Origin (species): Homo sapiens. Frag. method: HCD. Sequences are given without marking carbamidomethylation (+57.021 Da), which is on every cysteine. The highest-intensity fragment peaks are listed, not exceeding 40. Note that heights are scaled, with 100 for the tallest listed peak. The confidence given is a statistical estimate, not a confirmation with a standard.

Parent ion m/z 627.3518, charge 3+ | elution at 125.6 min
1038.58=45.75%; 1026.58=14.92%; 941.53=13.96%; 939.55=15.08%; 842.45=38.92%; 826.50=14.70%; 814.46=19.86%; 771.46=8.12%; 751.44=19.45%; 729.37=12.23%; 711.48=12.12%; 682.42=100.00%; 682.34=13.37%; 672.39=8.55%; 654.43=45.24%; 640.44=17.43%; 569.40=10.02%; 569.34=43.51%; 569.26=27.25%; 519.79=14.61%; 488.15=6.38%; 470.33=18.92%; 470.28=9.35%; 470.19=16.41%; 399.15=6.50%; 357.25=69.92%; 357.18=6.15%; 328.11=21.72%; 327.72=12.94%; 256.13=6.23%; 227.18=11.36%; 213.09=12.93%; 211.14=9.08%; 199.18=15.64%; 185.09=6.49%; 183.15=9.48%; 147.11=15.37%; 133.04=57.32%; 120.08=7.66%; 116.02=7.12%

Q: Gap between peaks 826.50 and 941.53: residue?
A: The difference is 115.03, which corresponds to aspartate (D), residue mass 115.03.

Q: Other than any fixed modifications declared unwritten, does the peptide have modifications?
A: Negative.

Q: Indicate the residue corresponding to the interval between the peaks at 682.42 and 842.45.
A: The distance between the peaks is 160.03, which fits the residue mass of cysteine (C) with carbamidomethylation, 160.03.

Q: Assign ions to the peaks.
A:
  147.11 y1 +K
  357.25 y3 +PI
  470.33 y4 +I
  569.40 y5 +V
  640.44 y6 +A
  711.48 y7 +A
  826.50 y8 +D
  941.53 y9 +D
  1038.58 y10 +P
  519.79 y10++
  569.34 b5
  682.42 b6 +I
  842.45 b7 +C
  654.43 a6
  814.46 a7
  183.15 internal IP-CO
  185.09 internal PD-CO
  211.14 internal IP
  213.09 internal PD
  328.11 internal PDD
  357.18 internal DAAV
  399.15 internal PDDA
  470.19 internal PDDAA
  488.15 internal CPDD
  569.26 internal PDDAAV
  133.04 immonium C(cam)

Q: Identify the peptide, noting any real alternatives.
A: IRELGICPDDAAVIPIK
Confidence in the match: 0.99

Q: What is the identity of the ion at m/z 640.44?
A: m/z: 640.44 | Ion: y6 | Description: the last 6 residues (AVIPIK), charge 1+

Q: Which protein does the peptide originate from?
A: Prolactin-inducible protein (PIP, P12273), residues 117 to 133.

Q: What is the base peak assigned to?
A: The identity of the m/z 682.42 peak is b6: the first 6 residues (IRELGI), charge 1+.